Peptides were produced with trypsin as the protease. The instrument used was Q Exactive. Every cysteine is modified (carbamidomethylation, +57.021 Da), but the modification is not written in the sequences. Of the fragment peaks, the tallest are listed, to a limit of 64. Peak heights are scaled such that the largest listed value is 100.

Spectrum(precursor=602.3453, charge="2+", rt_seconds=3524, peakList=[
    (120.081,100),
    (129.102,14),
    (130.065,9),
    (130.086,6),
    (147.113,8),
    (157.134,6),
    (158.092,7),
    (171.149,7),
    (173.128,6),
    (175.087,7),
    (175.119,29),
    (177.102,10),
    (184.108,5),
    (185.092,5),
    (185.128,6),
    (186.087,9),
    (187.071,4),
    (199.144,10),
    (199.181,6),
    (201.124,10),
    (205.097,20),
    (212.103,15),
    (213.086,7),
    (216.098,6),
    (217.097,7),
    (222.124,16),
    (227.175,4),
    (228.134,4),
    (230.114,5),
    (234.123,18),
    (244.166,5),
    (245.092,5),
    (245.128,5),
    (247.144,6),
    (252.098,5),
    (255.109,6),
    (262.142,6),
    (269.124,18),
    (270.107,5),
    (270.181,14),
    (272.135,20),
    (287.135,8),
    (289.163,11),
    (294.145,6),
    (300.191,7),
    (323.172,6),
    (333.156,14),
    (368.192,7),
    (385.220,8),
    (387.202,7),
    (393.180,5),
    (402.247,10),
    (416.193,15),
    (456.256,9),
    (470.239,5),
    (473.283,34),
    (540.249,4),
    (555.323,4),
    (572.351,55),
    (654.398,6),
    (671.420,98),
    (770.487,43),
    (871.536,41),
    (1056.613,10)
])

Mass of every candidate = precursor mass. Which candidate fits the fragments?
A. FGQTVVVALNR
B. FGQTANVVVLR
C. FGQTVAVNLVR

A. Matched b and y ions per candidate: 11 for A, 6 for B and 7 for C.

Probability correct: 99%
Fragment assignments: 120.081 -> immonium F, 157.134 -> internal-AL-CO, 158.092 -> y1-NH3, 171.149 -> internal-VV-CO, 173.128 -> internal-TV-CO, 175.119 -> y1, 177.102 -> a2, 185.128 -> internal-AL, 186.087 -> internal-GQ, 199.144 -> internal-VV, 201.124 -> internal-TV, 205.097 -> b2, 212.103 -> internal-QT-H2O, 228.134 -> internal-LN, 230.114 -> internal-QT, 269.124 -> internal-GQT-H2O, 270.181 -> internal-VVA, 272.135 -> y2-NH3, 287.135 -> internal-GQT, 289.163 -> y2, 300.191 -> internal-TVV, 333.156 -> b3, 385.220 -> y3-NH3, 402.247 -> y3, 416.193 -> b4-H2O, 456.256 -> y4-NH3, 473.283 -> y4, 555.323 -> y5-NH3, 572.351 -> y5, 654.398 -> y6-NH3, 671.420 -> y6, 770.487 -> y7, 871.536 -> y8, 1056.613 -> y10